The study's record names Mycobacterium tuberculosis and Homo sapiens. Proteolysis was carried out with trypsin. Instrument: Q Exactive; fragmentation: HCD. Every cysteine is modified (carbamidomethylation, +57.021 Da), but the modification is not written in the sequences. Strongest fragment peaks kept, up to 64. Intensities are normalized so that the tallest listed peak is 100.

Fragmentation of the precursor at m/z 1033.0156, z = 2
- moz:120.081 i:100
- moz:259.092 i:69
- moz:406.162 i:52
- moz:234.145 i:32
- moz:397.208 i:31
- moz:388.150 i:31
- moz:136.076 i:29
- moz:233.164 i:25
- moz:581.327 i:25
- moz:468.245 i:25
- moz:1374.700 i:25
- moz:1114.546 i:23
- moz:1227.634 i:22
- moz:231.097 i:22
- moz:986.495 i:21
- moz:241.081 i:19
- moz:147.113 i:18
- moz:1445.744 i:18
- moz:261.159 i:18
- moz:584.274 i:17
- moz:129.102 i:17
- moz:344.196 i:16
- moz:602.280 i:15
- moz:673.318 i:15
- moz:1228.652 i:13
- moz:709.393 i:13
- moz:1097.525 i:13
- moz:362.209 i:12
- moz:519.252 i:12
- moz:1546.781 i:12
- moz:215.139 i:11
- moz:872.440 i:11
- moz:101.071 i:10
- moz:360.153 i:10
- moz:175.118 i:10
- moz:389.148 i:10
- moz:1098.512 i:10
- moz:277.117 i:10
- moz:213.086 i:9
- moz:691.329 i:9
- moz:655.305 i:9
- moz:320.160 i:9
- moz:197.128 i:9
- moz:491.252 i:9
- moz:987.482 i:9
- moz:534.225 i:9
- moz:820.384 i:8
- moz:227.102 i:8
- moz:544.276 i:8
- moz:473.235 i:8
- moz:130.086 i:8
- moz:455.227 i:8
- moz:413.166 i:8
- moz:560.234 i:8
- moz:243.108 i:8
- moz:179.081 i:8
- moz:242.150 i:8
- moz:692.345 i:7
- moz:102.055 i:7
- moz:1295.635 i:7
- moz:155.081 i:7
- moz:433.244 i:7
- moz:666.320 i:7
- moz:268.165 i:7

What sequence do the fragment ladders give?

The precursor at m/z 1033.0156 with charge 2+ has a neutral mass of 2064.017 Da.

Beginning at water plus a proton (19.018), read the y ions from the C-terminus:
y1 147.113: +128.095 = K
y2 234.145: +87.032 = S
y3 397.208: +163.063 = Y
y4 468.245: +71.037 = A
y5 581.327: +113.082 = L/I
y6 709.393: +128.066 = Q
y7 872.440: +163.047 = Y
y8 986.495: +114.055 = N
y9 1114.546: +128.051 = Q
y10 1227.634: +113.088 = L/I
y11 1374.700: +147.066 = F
y12 1445.744: +71.044 = A
y13 1546.781: +101.037 = T
Spacing between the final y ion and MH+: 518.24 = an unresolved gap

b ladder (N-terminus first), start = proton (1.007):
b2 259.092: +258.085 = perhaps E + E
b3 406.162: +147.070 = F
b4 519.252: +113.090 = L/I
b6 691.329: +172.077 = a mass that would fit A + T

So far the sequence reads (258.085 Da)FLTAFLQNYQLAYSK, with masses in place of the unread parts. Read L as L or I.

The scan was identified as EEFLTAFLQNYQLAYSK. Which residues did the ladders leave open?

- EE: calculated 258.085, observed 258.085
Peptide mass: 2064.020 Da (calculated).

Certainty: high
Fragment ions: 147.11: y1, 234.15: y2, 397.21: y3, 468.25: y4, 581.33: y5, 709.39: y6, 872.44: y7, 986.50: y8, 1114.55: y9, 1227.63: y10, 1374.70: y11, 1445.74: y12, 1546.78: y13, 259.09: b2, 406.16: b3, 519.25: b4, 691.33: b6, 129.10: y1-H2O, 130.09: y1-NH3, 1097.53: y9-NH3, 241.08: b2-H2O, 388.15: b3-H2O, 602.28: b5-H2O, 673.32: b6-H2O, 820.38: b7-H2O, 102.06: a1, 231.10: a2, 491.25: a4, 197.13: internal LT-H2O, 215.14: internal LT, 233.16: internal FL-CO, 242.15: internal LQ, 243.11: internal QN, 261.16: internal FL, 277.12: internal EF, 320.16: internal TAF, 344.20: internal FLT-H2O, 362.21: internal FLT, 433.24: internal FLTA, 101.07: Q immonium, 120.08: F immonium, 136.08: Y immonium